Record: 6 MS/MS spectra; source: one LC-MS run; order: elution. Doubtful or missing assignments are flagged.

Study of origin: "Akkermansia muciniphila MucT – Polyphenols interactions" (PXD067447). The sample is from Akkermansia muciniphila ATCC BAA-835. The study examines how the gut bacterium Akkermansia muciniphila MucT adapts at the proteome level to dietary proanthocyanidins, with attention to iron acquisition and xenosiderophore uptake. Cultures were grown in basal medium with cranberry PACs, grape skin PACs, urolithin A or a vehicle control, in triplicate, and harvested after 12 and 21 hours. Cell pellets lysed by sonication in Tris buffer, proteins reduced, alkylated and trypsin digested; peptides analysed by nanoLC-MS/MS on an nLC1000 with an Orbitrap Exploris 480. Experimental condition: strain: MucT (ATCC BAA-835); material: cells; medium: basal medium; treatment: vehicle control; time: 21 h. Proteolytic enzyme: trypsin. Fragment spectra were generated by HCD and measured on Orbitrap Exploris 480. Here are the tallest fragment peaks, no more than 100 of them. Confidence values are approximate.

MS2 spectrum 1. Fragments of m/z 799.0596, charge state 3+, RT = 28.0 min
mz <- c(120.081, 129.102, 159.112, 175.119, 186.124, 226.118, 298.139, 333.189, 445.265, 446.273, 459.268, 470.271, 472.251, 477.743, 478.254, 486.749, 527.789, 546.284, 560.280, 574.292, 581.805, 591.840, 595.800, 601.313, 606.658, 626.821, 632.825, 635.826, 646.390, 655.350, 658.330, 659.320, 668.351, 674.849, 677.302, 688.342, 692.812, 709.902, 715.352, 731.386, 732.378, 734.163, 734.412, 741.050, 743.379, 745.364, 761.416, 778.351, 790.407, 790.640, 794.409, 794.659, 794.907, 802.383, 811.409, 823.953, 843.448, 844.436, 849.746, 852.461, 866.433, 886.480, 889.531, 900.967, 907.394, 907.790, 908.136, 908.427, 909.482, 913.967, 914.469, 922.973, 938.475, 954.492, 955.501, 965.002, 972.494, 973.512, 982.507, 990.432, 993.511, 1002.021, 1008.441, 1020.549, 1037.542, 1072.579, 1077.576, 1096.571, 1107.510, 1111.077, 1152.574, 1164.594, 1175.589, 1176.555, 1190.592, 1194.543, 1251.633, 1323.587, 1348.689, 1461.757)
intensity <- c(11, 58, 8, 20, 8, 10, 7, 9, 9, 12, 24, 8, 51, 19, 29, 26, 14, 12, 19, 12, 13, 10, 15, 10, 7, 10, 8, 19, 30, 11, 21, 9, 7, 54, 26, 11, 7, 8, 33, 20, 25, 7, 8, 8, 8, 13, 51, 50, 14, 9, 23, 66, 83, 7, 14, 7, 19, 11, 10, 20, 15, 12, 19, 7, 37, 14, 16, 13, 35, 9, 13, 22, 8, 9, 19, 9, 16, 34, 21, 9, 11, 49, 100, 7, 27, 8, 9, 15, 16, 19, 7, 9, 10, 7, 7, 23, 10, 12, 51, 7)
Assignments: y1 at 175.12, y4 at 459.27, y5 at 574.29, y6 at 677.30, y7 at 778.35, y8 at 907.39, y9 at 1008.44, y10 at 1107.51, y11 at 1194.54, y12 at 1323.59, b9 at 886.48, b10 at 973.51, b11 at 1072.58, b12^2 at 601.31, y9-H2O at 990.43, b10-H2O at 955.50, b10-H2O^2 at 478.25, b11-H2O^2 at 527.79, b13-H2O^2 at 635.83
Candidates, best first:
1. QGIKVMTGASVESVTETCDGQVR (firm)
Precursor error: +2.1 ppm; Share of listed intensity explained: 25%; Order not fixed by the main ion series: Q1-A9, G20-V22

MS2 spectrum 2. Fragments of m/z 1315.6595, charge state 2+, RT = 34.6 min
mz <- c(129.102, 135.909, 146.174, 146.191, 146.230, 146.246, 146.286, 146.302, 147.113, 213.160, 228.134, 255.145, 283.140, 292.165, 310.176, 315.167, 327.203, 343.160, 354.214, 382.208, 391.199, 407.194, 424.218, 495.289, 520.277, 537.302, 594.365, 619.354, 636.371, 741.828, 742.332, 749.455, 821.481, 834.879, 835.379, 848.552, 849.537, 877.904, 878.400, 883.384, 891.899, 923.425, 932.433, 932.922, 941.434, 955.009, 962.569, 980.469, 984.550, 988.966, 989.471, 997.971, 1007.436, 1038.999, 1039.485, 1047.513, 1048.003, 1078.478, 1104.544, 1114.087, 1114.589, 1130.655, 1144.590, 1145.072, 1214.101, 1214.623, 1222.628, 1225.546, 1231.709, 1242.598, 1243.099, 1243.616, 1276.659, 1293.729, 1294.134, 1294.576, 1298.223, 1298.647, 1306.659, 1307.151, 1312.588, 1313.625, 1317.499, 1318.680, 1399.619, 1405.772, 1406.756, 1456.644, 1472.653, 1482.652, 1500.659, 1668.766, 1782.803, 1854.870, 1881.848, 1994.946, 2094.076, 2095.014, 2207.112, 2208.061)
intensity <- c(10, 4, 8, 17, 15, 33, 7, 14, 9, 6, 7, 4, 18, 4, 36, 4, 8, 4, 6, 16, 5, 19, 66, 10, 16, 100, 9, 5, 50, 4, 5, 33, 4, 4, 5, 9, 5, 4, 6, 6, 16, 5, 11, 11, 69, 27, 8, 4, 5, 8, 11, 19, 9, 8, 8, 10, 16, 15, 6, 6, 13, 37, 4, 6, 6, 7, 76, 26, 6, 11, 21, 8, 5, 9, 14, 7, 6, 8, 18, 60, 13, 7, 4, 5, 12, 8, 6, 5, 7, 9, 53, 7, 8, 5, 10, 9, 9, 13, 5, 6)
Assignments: y1 at 147.11, y2 at 310.18, y3 at 424.22, y4 at 537.30, y5 at 636.37, y6 at 749.46, y8 at 962.57, y10 at 1130.66, y11 at 1231.71, y13 at 1405.77, y17^2 at 955.01, y20^2 at 1144.59, y22^2 at 1222.63, b4 at 343.16, b8 at 878.40, b9 at 1007.44, b10 at 1078.48, b11 at 1225.55, b12 at 1312.59, b13 at 1399.62, b14 at 1500.66, b16 at 1668.77, b16^2 at 834.88, b17 at 1782.80, b17^2 at 891.90, b18 at 1881.85, b18^2 at 941.43, b19 at 1994.95, b19^2 at 997.97, b20^2 at 1047.51, b21 at 2207.11, b23^2 at 1242.60, y1-H2O at 129.10, y2-H2O at 292.17, y3-NH3 at 407.19, y4-NH3 at 520.28, y22-NH3^2 at 1214.10, b12-H2O at 1294.58, b14-H2O at 1482.65, b14-H2O^2 at 741.83, b17-NH3^2 at 883.38, b18-H2O^2 at 932.43, b18-NH3^2 at 932.92, b19-H2O^2 at 988.97, b19-NH3^2 at 989.47, b20-NH3^2 at 1039.00, a4 at 315.17, p-H2O^2 at 1306.66, p-NH3^2 at 1307.15, internal VL at 213.16, internal LN at 228.13, internal PAN at 283.14, internal NVL at 327.20, internal PANV at 382.21, internal LNY at 391.20, internal PANVL at 495.29, internal PANVLV at 594.37, b14-H2O^2 M+1 at 742.33, b16^2 M+1 at 835.38, b23^2 M+1 at 1243.10
Candidates, best first:
1. ADGVTYDREAFSSTPANVLVLNYK (firm)
Precursor error: +0.8 ppm; Share of listed intensity explained: 77%; Order not fixed by the main ion series: A1-D2, G3-V4, T5-D7, P15-A16

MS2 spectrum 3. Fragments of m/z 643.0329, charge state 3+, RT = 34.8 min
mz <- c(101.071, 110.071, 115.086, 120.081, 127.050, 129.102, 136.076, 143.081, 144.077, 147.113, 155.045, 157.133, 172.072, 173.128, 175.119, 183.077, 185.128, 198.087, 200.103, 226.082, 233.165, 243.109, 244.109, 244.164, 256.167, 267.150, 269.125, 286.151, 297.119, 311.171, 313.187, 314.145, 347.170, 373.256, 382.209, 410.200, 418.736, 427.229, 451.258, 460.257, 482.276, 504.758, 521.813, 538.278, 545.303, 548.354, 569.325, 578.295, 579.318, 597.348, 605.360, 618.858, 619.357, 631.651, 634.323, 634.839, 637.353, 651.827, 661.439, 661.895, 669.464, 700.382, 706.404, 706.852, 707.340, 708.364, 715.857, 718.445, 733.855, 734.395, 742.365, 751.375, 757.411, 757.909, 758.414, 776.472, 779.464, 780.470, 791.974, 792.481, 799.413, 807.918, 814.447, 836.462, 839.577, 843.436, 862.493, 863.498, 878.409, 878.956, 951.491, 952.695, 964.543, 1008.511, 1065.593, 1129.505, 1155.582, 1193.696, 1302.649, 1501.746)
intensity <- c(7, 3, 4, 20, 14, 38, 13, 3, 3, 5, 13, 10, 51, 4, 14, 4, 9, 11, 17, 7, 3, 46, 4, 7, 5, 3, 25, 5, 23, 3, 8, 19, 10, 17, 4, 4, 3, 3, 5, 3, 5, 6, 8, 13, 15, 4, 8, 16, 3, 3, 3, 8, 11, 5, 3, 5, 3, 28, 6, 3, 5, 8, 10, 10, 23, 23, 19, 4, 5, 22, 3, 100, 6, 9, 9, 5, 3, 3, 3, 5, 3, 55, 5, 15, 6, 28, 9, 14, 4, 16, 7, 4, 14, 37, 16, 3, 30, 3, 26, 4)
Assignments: y1 at 175.12, y4 at 548.35, y5 at 661.44, y6 at 776.47, y7 at 863.50, y8 at 964.54, y9 at 1065.59, y10 at 1193.70, y10^2 at 597.35, b4 at 538.28, b6 at 734.40, b7 at 862.49, b8^2 at 482.28, a6 at 706.40, p-NH3^3 at 637.35, immonium F at 120.08
Candidates, best first:
1. SRFFPVKTTSDLFLLR (good)
Precursor error: +2.2 ppm; Share of listed intensity explained: 14%; Order not fixed by the main ion series: S1-F4, P5-V6, F13-L15
Another precursor seems to contribute: GNAAIAQFFGDKYGDVVR, charge 3, m/z 643.33; its peaks: b2 at 172.07, b3 at 243.11, b4 at 314.15, y3 at 373.26, b5 at 427.23, y5 at 545.30, y6 at 708.36, y7 at 836.46, y8 at 951.49, y9 at 1008.51, y10 at 1155.58, y11 at 1302.65, y13 at 1501.75

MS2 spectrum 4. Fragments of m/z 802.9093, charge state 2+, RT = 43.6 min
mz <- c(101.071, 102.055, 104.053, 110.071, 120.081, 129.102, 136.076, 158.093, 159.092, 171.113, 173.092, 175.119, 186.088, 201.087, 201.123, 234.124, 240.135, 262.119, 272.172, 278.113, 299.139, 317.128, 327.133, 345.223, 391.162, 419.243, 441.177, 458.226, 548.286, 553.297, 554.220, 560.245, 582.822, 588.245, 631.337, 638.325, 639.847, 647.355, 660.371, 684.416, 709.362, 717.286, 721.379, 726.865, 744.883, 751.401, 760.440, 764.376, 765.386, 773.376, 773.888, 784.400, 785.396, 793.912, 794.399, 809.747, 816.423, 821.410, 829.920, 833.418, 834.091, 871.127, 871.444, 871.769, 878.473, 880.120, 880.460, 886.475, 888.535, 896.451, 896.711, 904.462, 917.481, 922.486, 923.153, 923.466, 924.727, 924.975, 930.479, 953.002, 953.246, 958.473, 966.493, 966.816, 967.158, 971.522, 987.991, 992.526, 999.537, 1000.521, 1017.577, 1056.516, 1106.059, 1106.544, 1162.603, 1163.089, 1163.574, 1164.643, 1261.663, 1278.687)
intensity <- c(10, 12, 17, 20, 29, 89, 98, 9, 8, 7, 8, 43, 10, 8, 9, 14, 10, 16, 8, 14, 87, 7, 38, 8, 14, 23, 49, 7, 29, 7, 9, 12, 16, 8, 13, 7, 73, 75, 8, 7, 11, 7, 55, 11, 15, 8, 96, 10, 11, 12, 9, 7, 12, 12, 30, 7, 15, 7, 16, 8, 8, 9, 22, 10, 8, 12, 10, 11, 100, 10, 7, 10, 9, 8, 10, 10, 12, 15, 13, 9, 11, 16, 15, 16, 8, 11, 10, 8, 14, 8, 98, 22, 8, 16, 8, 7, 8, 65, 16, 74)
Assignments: y1 at 175.12, y3 at 419.24, y4 at 548.29, y5 at 647.36, y6 at 760.44, y7 at 888.54, y8 at 1017.58, y9 at 1164.64, y9^2 at 582.82, y10 at 1278.69, y10^2 at 639.85, y11^2 at 721.38, b2 at 327.13, b3 at 441.18, b4 at 588.25, b5 at 717.29, b7 at 958.47, y1-NH3 at 158.09, y10-NH3 at 1261.66, y10-NH3^2 at 631.34, a2 at 299.14, p-H2O^2 at 793.91, p-NH3^2 at 794.40, internal NF-CO at 234.12, internal NF at 262.12, internal YN at 278.11, internal NFE at 391.16, immonium E at 102.06, immonium M at 104.05, immonium F at 120.08, immonium Y at 136.08
Candidates, best first:
1. YYNFEKIVEMIR (firm)
Precursor error: -1.7 ppm; Share of listed intensity explained: 61%; Order not fixed by the main ion series: M10-I11

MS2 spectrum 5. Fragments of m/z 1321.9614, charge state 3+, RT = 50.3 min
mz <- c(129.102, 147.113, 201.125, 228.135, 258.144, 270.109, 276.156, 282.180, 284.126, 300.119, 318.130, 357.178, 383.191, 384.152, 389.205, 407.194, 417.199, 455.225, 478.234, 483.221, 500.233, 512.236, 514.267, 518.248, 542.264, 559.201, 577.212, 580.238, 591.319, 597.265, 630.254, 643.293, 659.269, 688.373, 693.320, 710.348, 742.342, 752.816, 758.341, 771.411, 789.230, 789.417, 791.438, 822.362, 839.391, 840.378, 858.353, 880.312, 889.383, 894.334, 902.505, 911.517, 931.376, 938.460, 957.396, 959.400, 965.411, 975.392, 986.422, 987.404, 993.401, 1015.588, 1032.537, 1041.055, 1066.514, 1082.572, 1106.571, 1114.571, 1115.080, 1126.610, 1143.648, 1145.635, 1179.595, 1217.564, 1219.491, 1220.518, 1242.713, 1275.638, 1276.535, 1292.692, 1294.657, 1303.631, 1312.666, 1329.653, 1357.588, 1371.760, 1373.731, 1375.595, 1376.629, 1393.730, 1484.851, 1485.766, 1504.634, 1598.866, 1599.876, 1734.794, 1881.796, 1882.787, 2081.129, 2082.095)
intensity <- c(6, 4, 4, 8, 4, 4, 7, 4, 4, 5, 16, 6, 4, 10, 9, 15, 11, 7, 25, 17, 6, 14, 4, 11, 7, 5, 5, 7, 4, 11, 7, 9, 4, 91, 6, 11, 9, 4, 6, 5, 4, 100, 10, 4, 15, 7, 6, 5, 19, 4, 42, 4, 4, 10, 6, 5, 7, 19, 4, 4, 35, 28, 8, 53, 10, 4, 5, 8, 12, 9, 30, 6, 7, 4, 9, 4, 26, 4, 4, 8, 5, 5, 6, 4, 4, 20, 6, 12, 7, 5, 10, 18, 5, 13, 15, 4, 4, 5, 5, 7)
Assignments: y1 at 147.11, y2 at 276.16, y3 at 407.19, y4 at 478.23, y5 at 591.32, y6 at 688.37, y7 at 789.42, y8 at 902.51, y9 at 1015.59, y10 at 1143.65, y11 at 1242.71, y12 at 1371.76, y13 at 1484.85, y19^2 at 1041.06, y20^2 at 1114.57, b3 at 318.13, b4 at 417.20, b5 at 518.25, y1-H2O at 129.10, y2-H2O at 258.14, y7-H2O at 771.41, y10-NH3 at 1126.61, y14-NH3^2 at 791.44, y19-NH3^2 at 1032.54, y20-CH4SO^2 at 1082.57, b3-H2O at 300.12, b5-H2O at 500.23, a4 at 389.21, internal VT at 201.13, internal NL at 228.14, internal PGD at 270.11, internal PIA at 282.18, internal PEG at 284.13, internal NLE at 357.18, internal PEGV at 383.19, internal PGDN at 384.15, internal PGDNV at 483.22, internal PEGVE at 512.24, internal PIAME at 542.26, internal PGDNVN at 597.27, y20^2 M+1 at 1115.08
Candidates, best first:
1. TTDVTGCCTLPEGVEMVM(ox)PGDNVNLEVQLITPIAMEK (tentative)
2. TTDVTGCCTLPEGVEM(ox)VMPGDNVNLEVQLITPIAMEK (speculative)
The site of the modification is ambiguous.

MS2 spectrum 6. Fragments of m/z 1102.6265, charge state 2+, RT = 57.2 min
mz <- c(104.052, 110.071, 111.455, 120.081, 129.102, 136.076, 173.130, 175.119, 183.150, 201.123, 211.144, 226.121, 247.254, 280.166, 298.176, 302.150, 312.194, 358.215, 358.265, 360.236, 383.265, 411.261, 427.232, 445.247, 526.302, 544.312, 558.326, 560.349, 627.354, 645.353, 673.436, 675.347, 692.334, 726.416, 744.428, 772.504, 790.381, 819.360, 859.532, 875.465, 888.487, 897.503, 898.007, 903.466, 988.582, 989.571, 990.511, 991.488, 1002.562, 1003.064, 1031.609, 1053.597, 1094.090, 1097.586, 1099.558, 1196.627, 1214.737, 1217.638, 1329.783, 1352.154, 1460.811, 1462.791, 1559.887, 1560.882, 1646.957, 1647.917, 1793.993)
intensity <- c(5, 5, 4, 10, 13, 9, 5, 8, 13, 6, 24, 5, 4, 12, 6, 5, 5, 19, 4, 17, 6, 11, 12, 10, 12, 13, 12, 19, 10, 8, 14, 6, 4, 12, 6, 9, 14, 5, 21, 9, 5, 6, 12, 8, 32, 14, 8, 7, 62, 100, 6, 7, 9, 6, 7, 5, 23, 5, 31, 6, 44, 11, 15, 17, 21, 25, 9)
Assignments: y1 at 175.12, y3 at 360.24, y5 at 560.35, y6 at 673.44, y7 at 772.50, y8 at 859.53, y9 at 988.58, y11 at 1214.74, y12 at 1329.78, y13 at 1460.81, y14 at 1559.89, y16 at 1793.99, y16^2 at 897.50, y18^2 at 1002.56, b2 at 201.12, b3 at 298.18, b4 at 411.26, b5 at 558.33, b6 at 645.35, b7 at 744.43, b8 at 875.47, b9 at 990.51, y16-H2O^2 at 888.49, b3-H2O at 280.17, b6-H2O at 627.35, b7-H2O at 726.42, a2 at 173.13, a4 at 383.27, p-NH3^2 at 1094.09, internal PL-CO at 183.15, internal PL at 211.14, internal TPL at 312.19, internal PLF at 358.22, internal PLFS at 445.25, internal PLFSV at 544.31, immonium M at 104.05, immonium F at 120.08, y16^2 M+1 at 898.01, y18^2 M+1 at 1003.06, y14 M+1 at 1560.88
Candidates, best first:
1. VTPLFSVMDILESVISIGKR (firm)
Precursor error: +4.5 ppm; Share of listed intensity explained: 74%; Order not fixed by the main ion series: V1-T2, S16-I17, G18-K19